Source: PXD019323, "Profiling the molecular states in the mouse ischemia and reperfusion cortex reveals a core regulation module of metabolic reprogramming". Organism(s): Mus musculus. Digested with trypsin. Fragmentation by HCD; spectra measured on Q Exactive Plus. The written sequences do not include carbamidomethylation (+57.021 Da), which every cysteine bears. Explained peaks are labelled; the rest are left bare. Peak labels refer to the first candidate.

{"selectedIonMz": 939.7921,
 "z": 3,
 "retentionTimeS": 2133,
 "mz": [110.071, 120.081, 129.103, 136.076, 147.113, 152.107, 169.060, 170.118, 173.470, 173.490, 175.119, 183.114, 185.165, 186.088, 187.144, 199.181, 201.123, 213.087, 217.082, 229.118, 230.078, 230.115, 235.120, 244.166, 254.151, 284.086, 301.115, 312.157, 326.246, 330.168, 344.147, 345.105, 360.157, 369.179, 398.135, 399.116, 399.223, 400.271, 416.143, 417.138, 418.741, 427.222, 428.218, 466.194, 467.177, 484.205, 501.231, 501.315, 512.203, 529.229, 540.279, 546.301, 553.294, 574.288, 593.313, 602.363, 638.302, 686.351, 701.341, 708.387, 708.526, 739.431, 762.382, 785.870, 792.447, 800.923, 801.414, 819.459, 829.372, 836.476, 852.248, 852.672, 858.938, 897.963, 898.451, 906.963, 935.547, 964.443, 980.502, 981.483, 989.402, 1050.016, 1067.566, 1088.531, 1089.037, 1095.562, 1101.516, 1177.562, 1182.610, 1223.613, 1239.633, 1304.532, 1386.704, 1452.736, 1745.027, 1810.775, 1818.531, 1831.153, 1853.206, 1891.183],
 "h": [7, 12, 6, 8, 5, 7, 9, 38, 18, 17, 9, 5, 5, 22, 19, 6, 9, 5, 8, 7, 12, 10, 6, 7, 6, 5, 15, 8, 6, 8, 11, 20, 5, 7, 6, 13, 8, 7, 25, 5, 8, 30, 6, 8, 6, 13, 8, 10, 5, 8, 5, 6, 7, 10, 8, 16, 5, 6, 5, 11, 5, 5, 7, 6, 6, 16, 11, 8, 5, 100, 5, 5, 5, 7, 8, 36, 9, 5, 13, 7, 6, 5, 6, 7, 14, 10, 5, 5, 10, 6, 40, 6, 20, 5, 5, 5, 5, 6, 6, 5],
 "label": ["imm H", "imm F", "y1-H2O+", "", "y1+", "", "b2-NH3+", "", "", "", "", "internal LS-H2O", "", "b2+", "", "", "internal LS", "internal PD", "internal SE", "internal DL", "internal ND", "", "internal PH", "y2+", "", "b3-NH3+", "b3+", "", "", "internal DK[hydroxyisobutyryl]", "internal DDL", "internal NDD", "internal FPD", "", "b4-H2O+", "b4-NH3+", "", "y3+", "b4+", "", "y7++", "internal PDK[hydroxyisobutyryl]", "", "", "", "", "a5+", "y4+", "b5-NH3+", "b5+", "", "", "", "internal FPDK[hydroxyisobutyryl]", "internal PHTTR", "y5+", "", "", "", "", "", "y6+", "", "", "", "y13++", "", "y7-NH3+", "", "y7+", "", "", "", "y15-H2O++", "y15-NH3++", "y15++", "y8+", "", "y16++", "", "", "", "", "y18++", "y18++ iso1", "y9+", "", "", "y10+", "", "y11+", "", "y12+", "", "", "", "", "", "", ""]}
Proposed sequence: ANDDLLSEFPDK[hydroxyisobutyryl]FGSCVPHTTRPK [90%]
Theoretical neutral mass: 2816.3439 Da; Explained intensity: 62%; Protein: Disks large homolog 4 (Dlg4, Q62108); Location: 547-570; Species: Mus musculus; Precursor neutral mass: 2816.354 Da; Residues the ladder does not order: A1-N2, S7-E8, P10-D11